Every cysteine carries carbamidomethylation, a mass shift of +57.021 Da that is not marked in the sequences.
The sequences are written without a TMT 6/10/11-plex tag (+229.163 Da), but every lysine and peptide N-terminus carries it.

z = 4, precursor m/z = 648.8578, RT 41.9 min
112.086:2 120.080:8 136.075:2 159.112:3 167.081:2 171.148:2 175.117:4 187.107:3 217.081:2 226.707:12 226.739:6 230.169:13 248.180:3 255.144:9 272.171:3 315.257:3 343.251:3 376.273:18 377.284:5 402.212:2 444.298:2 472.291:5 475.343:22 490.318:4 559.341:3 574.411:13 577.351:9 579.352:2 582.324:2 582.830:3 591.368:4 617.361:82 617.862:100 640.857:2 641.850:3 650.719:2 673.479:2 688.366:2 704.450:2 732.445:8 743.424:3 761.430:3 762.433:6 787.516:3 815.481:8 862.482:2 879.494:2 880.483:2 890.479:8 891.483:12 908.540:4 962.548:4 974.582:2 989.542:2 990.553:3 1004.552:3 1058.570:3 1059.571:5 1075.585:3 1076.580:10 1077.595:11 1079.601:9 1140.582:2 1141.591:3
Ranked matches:
1. FLSPSEVSVDTIDGENVVVK, 99%
Mods: only the fixed ones; Monoisotopic mass: 2591.4100 Da; Order taken from the database: F1-L2, P4-S5, V9-E15
Labelled peaks:
475.343 → y2
376.273 → y1
574.411 → y3
230.169 → cleaved tag
1077.595 → b8 isotope
1076.580 → b8
577.351 → b3
120.080 → immonium F
890.479 → b6
377.284 → y1 isotope
490.318 → b2
1058.570 → b8-H2O
761.430 → b5
743.424 → b5-H2O
787.516 → y5
559.341 → b3-H2O
862.482 → a6
989.542 → b7
673.479 → y4

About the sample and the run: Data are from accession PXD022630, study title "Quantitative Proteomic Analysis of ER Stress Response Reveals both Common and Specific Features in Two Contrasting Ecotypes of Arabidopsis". The material is from Arabidopsis thaliana. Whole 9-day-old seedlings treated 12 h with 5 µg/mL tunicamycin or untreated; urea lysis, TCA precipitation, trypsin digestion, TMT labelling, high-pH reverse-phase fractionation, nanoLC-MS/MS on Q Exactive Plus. Sample details: material: whole seedlings. Digest: trypsin. MS/MS fragmentation: HCD.